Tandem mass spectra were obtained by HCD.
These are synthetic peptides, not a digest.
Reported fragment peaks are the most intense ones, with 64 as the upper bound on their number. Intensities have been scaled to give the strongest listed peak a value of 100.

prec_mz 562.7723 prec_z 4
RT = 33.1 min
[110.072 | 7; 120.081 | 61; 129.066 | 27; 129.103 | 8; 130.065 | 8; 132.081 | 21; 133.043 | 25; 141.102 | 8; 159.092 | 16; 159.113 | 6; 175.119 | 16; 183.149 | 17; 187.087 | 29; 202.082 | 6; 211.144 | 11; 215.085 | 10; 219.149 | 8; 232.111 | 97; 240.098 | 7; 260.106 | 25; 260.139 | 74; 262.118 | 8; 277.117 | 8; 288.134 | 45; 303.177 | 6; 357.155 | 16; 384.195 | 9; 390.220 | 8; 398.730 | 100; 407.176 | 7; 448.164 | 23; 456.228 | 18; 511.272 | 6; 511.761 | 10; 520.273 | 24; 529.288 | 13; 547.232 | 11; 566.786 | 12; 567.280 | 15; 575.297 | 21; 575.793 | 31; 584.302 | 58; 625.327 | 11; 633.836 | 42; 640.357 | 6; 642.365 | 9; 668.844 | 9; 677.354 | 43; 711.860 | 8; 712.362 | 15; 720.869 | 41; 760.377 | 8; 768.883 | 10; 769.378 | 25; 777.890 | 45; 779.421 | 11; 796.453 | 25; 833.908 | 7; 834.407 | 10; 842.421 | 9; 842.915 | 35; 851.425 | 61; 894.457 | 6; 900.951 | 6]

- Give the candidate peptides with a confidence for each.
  {"TWC(cam)VFNSSVQQDHLSRQR": "near certain, 99%"}

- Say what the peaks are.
  immonium H 110.07
immonium F 120.08
immonium C(cam) 133.04
immonium W 159.09
y_1 175.12
internal-NS 202.08
internal-C(cam)V-CO 232.11
internal-C(cam)V 260.11
a_2 260.14
internal-FN 262.12
b_2 288.13
y_2 303.18
y_6-NH3 2+ 390.22
y_6 2+ 398.73
internal-C(cam)VF 407.18
b_3 448.16
y_8-H2O 2+ 511.27
y_8-NH3 2+ 511.76
y_8 2+ 520.27
y_4-NH3 529.29
b_4 547.23
y_9-H2O 2+ 575.30
y_9-NH3 2+ 575.79
y_9 2+ 584.30
y_10-NH3 2+ 625.33
y_10 2+ 633.84
y_5-NH3 642.37
y_11-NH3 2+ 668.84
y_11 2+ 677.35
y_12-H2O 2+ 711.86
y_12-NH3 2+ 712.36
y_12 2+ 720.87
y_13-H2O 2+ 768.88
y_13-NH3 2+ 769.38
y_13 2+ 777.89
y_6-NH3 779.42
y_6 796.45
y_14-H2O 2+ 842.42
y_14-NH3 2+ 842.92
y_14 2+ 851.43
y_7-NH3 894.46
y_15 2+ 900.95

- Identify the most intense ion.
  The m/z 398.730 peak is y_6 2+, meaning the last 6 residues (HLSRQR), charge 2+.